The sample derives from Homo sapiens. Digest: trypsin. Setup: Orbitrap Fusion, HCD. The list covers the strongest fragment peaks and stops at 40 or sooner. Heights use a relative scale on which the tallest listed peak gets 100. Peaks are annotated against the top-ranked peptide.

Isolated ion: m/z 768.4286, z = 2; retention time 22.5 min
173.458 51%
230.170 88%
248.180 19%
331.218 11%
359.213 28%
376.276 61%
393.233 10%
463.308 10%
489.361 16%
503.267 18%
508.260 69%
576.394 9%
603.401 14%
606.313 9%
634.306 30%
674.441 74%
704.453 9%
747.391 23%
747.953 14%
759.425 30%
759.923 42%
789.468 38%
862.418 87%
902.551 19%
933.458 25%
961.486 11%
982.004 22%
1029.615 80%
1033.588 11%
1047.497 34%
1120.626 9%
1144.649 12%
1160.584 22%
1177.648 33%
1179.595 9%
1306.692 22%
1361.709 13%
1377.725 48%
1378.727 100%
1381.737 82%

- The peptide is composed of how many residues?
  It has 10 residues.

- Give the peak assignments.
  230.17 -> tag ion | 331.22 -> a1 | 359.21 -> b1 | 376.28 -> y1 | 489.36 -> y2 | 503.27 -> b3 | 603.40 -> y3 | 606.31 -> a4 | 634.31 -> b4 | 674.44 -> y4 | 747.39 -> b5 | 759.43 -> precursor-H2O++ | 759.92 -> precursor-NH3++ | 789.47 -> y5 | 862.42 -> b6 | 902.55 -> y6 | 933.46 -> b7 | 1033.59 -> y7 | 1047.50 -> b8 | 1120.63 -> y8 | 1160.58 -> b9 | 1177.65 -> y9

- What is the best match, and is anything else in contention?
  [TMT6plex]-EGSMIDANLK[TMT6plex] [99%]
Another precursor seems to contribute: [TMT6plex]-YDPEVQLSK[TMT6plex] (2+), giving 463.31 -> y2 | 508.26 -> b2 | 576.39 -> y3 | 704.45 -> y4 | 961.49 -> b6 | 1029.62 -> y7 | 1144.65 -> y8